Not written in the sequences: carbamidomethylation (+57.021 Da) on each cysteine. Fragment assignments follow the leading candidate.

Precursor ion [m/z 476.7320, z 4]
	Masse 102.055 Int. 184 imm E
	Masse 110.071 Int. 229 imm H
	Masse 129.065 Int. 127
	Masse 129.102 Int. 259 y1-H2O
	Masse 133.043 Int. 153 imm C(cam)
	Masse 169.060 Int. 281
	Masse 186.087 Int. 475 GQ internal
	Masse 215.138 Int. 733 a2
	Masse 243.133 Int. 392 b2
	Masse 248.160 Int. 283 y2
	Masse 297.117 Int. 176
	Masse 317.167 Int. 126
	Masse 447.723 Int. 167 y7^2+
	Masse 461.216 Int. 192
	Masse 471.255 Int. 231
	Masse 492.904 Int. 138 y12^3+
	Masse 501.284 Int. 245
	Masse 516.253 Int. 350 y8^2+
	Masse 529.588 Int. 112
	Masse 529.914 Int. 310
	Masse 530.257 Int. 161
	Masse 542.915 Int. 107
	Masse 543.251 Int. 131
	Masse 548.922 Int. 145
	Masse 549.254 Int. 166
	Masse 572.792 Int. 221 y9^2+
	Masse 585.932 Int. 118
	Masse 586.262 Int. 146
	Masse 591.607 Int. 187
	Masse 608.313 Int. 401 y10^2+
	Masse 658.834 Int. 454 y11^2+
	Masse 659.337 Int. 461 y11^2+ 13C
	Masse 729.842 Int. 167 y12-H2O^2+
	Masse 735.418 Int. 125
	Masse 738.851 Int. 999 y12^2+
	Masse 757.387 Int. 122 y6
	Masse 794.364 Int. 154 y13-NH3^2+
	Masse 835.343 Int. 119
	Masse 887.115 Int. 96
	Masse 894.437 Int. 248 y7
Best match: LEGQCTALHHDKHETK - 99%
Modified residues: only the fixed ones; Chemical formula: C79H126N26O27S; Precursor error: -0.9 ppm; Matched intensity: 67%; Bond coverage: 9 of 15; Taxon: Homo sapiens; Residues the ladder does not order: L1-E2, G3-Q4, D11-E14, T15-K16

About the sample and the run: organism=Homo sapiens. Protein digestion was performed with trypsin. How were the ions fragmented? By HCD.